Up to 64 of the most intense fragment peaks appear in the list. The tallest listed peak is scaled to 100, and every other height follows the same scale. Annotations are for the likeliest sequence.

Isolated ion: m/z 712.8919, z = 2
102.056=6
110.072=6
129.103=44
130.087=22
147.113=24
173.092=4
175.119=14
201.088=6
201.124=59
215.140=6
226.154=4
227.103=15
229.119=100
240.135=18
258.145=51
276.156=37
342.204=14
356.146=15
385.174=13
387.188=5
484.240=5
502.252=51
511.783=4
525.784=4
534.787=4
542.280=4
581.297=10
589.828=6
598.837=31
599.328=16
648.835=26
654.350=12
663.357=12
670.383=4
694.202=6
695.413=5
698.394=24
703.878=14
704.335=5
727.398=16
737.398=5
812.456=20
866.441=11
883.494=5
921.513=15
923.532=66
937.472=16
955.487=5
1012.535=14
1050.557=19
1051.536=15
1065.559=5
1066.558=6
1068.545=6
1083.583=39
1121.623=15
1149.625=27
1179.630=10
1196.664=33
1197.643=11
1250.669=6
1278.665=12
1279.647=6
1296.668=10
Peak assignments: 147.11: y1+, 276.16: y2+, 502.25: y4+, 727.40: y6+, 883.49: y7+, 1012.54: y8+, 1083.58: y9+, 1196.66: y10+, 598.84: y10++, 663.36: y11++, 229.12: b2+, 342.20: b3+, 542.28: b5+, 923.53: b8+, 1149.63: b10+, 1278.67: b11+, 129.10: y1-H2O+, 130.09: y1-NH3+, 258.15: y2-H2O+, 387.19: y3-H2O+, 484.24: y4-H2O+, 1065.56: y9-H2O+, 1066.56: y9-NH3+, 1179.63: y10-NH3+, 589.83: y10-H2O++, 654.35: y11-H2O++, 201.12: a2+, 1250.67: a11+, 703.88: parent-H2O++, 173.09: int AE-CO, 201.09: int AE, 226.15: int PK, 227.10: int PE, 356.15: int PEE, 581.30: int PKPEE, 102.06: imm(E)
Candidates, best first:
1. VEIAERPKPEEK - secure
Chemical formula: C62H105N17O21 | Share of listed intensity explained: 72% | Bonds covered: 9 of 11 | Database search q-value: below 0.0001 | Neutral mass: 1423.769 Da | Order not shown by the fragments: P7-K8, P9-E10

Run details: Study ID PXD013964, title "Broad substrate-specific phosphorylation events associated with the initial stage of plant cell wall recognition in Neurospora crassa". The origin of the sample is Neurospora crassa. Sample conditions: strain: FGSC 2489; genotype: wild type; medium: Vogel's salts, pre-grown on 2% sucrose; treatment: cellobiose; dose: 0.5%; time: 2 minute. Protein digestion was performed with trypsin. The mass spectrometer used for acquisition was Q Exactive.